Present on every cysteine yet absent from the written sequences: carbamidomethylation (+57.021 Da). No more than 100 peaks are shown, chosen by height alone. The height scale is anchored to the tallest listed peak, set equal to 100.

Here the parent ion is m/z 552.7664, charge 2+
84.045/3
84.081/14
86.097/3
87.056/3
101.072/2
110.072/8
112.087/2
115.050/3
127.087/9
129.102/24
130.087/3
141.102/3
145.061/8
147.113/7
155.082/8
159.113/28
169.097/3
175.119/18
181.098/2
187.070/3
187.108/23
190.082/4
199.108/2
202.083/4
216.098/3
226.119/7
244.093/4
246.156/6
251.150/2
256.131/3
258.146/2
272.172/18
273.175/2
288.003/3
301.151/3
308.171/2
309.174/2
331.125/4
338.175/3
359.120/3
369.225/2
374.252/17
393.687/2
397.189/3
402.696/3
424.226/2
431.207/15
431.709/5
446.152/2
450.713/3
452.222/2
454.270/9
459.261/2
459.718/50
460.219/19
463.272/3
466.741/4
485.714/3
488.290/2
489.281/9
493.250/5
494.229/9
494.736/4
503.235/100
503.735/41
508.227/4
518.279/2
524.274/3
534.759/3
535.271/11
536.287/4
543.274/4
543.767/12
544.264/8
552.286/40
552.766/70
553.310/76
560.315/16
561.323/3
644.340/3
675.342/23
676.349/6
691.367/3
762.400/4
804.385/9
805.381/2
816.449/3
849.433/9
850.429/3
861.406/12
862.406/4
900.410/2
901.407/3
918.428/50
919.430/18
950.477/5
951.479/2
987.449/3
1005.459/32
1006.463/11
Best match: VSGGEDADKAR
How sure: 99%
Mods: none
Molecular formula: C43H73N15O19
Calculated monoisotopic mass: 1103.5207 Da
Mass error: -2.2 ppm
Share of listed intensity explained: 67%
Bonds covered: 10 of 10
Protein match: Zinc finger protein 609 (ZNF609, O15014)
Residues the ladder does not order: none
Annotation: y10 2+ = 503.235 | precursor 2+ = 552.766 | y9 2+ = 459.718 | y9 = 918.428 | y10 2+ 13C = 503.735 | y10 = 1005.459 | a2 = 159.113 | b2 = 187.108 | y6 = 675.342 | y9 2+ 13C = 460.219 | y9 13C = 919.430 | y1 = 175.119 | y3 = 374.252 | y5 = 560.315 | y8 2+ = 431.207 | imm K-NH3 = 84.081 | precursor-H2O 2+ = 543.767 | y8 = 861.406 | y10 13C = 1006.463 | y7 = 804.385 | y10-H2O 2+ = 494.229 | y4 = 489.281 | precursor-H2O 2+ 13C = 544.264 | int SG = 145.061 | b3-H2O = 226.119 | y2 = 246.156 | y6 13C = 676.349 | y8 2+ 13C = 431.709 | int SGG = 202.083 | y8 13C = 862.406 | int SGGE = 331.125 | int GGE = 244.093 | y7 2+ = 402.696 | y6 2+ = 338.175 | b2-H2O = 169.097 | y5 13C = 561.323 | y9-H2O 2+ = 450.713 | int GE = 187.070 | imm E-H2O = 84.045 | y10-H2O = 987.449 | int GG-CO = 87.056 | int GG = 115.050 | int GGED = 359.120 | b4 = 301.151 | y9-NH3 = 901.407 | imm R-NH3 = 112.087 | y7-H2O 2+ = 393.687 | y9-H2O = 900.410

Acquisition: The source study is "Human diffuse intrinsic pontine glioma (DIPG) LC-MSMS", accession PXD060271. The analysed material came from Homo sapiens. The digest was prepared with trypsin. Acquisition: HCD on Q Exactive HF.